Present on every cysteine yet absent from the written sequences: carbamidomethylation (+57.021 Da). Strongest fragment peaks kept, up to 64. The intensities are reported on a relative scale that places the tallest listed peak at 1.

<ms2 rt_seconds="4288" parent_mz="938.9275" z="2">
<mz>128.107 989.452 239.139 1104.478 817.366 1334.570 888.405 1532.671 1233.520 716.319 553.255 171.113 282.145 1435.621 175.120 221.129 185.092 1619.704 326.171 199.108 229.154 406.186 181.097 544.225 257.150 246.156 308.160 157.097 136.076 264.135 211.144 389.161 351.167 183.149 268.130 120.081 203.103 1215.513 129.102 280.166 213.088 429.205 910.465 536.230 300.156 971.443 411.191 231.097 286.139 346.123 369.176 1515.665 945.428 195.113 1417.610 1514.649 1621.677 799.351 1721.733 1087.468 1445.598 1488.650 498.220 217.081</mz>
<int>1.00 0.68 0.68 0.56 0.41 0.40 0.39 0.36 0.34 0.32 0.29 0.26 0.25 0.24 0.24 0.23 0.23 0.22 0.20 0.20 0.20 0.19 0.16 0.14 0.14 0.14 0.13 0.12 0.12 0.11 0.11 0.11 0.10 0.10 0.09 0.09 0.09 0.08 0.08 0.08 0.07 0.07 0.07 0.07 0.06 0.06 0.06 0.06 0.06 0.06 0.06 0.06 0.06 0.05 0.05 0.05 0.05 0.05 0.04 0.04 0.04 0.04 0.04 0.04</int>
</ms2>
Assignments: y1 +R at 175.120, y2 +A at 246.156, y3 +C at 406.186, y4 +F at 553.255, y5 +Y at 716.319, y6 +T at 817.366, y9 +DTA at 1104.478, y10 +E at 1233.520, y11 +T at 1334.570, y12 +T at 1435.621, y13 +P at 1532.671, y14 +S at 1619.704, b1 +[Carbamyl]-I at 157.097, b9 at 989.452, y3-NH3 at 389.161, y4-NH3 at 536.230, y6-H2O at 799.351, y9-NH3++ at 544.225, y10-H2O at 1215.513, y12-H2O at 1417.610, y13-H2O at 1514.649, a1 at 129.102, int PT-CO at 171.113, int PT-H2O at 181.097, int SP at 185.092, int PT at 199.108, int TT at 203.103, int TE-H2O at 213.088, int DT at 217.081, int TE at 231.097, int TSP-H2O at 268.130, int PTT-H2O at 282.145, int TSP at 286.139, int PTT at 300.156, int TED at 346.123, immonium F at 120.081, immonium Y at 136.076, y13-H2O isotope at 1515.665
Proposed peptides:
1. [Carbamyl]-ITSPTTEDTATYFCAR	90%
PTMs: carbamylation on the N-terminus; Molecular formula: C79H121N21O30S; Monoisotopic mass: 1875.8309 Da; Precursor error: +5.1 ppm; Share of listed intensity explained: 63%; Backbone bonds with an ion: 14 of 15; Precursor neutral mass: 1875.840 Da; Order not shown by the fragments: D8-T9

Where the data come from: The sample was digested using trypsin. Acquisition details: instrument Q Exactive, fragmentation HCD.